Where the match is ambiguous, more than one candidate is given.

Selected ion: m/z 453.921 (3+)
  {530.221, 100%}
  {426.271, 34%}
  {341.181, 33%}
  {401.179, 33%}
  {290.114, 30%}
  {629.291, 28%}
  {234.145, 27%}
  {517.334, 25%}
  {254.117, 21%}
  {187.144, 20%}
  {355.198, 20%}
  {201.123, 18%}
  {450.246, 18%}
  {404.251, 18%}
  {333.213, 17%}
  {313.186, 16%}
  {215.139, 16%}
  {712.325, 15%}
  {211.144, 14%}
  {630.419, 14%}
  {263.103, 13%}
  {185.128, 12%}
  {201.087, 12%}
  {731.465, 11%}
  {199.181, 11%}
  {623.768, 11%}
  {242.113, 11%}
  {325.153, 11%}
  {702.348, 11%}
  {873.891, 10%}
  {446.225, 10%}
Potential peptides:
- REDEVTLIAVSK: 0.99
Chemical formula: C58H102N16O21 | Intensity explained: 55% | Cleavages seen: 8 of 11 | Taxon: Chlorobaculum tepidum | Precursor neutral mass: 1358.741 Da
Peak identities:
234.145  y2
333.213  y3
404.251  y4
517.334  y5
630.419  y6
731.465  y7
401.179  b3
530.221  b4
629.291  b5
712.325  b6-H2O
185.128  int(IA)
187.144  int(TL-CO)
201.123  int(VT)
215.139  int(TL)

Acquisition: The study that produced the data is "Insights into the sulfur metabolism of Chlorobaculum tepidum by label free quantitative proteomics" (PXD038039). Sample organism: Chlorobaculum tepidum TLS. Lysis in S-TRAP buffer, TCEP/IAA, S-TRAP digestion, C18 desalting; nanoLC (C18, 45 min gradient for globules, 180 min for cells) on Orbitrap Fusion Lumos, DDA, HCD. Experimental condition: material: extracellular sulfur globules; time: 20 hours post incubation. Protease for the digest: trypsin. The peptide ions were fragmented by HCD.